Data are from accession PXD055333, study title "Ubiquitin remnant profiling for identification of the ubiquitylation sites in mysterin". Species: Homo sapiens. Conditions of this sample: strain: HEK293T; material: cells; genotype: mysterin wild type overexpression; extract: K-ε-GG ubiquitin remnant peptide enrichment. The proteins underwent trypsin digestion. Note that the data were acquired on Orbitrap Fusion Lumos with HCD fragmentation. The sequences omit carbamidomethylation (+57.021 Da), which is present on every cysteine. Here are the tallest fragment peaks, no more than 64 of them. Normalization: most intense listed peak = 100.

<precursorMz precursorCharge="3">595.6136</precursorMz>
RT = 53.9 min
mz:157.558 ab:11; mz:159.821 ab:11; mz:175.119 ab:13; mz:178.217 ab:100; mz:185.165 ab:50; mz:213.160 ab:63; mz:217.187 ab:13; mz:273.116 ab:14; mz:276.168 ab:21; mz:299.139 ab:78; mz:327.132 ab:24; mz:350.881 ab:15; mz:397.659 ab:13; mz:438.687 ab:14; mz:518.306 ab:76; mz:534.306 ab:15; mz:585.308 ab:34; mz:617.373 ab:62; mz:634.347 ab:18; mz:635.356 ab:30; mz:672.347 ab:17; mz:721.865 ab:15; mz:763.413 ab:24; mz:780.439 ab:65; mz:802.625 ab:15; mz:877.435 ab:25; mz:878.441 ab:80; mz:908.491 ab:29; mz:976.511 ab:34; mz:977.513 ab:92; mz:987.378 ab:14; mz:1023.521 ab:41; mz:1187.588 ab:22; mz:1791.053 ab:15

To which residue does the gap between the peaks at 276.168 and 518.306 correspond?
Delta = 242.138; match: lysine (K) with a diglycine remnant of ubiquitin (residue mass 242.138).

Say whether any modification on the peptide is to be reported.
Yes. Reportable: a diglycine remnant of ubiquitin on K11.

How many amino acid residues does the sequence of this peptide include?
A total of 13 residues.

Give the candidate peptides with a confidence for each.
YYTGNYDQYVK[+114.0429]TR
Assignment confidence: near certain

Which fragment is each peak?
175.119 [y1], 276.168 [y2], 299.139 [a2], 327.132 [b2], 518.306 [y3], 617.373 [y4], 763.413 [y5-NH3], 780.439 [y5], 908.491 [y6], 987.378 [b8-H2O], 1023.521 [y7]

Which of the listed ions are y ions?
y1, y2, y3, y4, y5, y6 and y7.

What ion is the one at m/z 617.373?
m/z 617.373 is labelled y4, which refers to the last 4 residues (VKTR), charge 1+.

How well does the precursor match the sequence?
The calculated m/z is 595.6128, so the error is +1.3 ppm.

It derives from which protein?
ATP-binding cassette sub-family F member 2 (ABCF2, Q9UG63), residues 305 to 317.